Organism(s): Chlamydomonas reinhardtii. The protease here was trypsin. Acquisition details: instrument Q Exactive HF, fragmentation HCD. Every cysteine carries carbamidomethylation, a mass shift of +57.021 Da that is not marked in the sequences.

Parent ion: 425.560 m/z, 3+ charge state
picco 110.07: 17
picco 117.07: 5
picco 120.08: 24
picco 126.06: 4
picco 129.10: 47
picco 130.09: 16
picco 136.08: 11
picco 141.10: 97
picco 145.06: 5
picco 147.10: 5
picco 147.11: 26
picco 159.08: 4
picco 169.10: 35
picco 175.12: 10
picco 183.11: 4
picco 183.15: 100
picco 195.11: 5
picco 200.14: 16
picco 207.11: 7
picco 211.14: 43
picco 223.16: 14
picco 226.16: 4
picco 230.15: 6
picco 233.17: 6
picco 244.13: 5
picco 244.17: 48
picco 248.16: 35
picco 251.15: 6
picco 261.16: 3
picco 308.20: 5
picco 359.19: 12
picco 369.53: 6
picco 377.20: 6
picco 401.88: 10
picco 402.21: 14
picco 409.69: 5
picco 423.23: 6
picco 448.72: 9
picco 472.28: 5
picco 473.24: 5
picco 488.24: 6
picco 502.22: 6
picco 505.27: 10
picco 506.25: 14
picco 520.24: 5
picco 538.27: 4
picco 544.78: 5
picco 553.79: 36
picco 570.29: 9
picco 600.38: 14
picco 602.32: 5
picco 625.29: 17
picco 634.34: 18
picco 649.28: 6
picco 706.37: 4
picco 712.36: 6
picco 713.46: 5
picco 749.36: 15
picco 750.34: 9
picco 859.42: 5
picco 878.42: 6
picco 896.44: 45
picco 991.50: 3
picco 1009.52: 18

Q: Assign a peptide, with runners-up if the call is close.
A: APPLFDKEETK
Assignment confidence: 99%
Alternative assignments: none

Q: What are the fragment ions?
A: [(120.08, "Imm-F"), (129.10, "y1-H2O"), (130.09, "y1-NH3"), (141.10, "a2"), (147.11, "y1"), (169.10, "b2"), (183.15, "internal PL-CO"), (195.11, "internal PP"), (211.14, "internal PL"), (230.15, "y2-H2O"), (233.17, "internal LF-CO"), (244.13, "internal DK"), (248.16, "y2"), (261.16, "internal LF"), (308.20, "internal PPL"), (359.19, "y3-H2O"), (369.53, "y9^3+"), (377.20, "y3"), (401.88, "y10^3+"), (402.21, "y10^3+ iso1"), (448.72, "y7^2+"), (473.24, "internal PLFD"), (488.24, "y4-H2O"), (505.27, "y8^2+"), (506.25, "y4"), (520.24, "internal FDKE"), (544.78, "y9-H2O^2+"), (553.79, "y9^2+"), (570.29, "internal PPLFD"), (602.32, "y10^2+"), (634.34, "y5"), (749.36, "y6"), (878.42, "y7-H2O"), (896.44, "y7"), (991.50, "y8-H2O"), (1009.52, "y8")]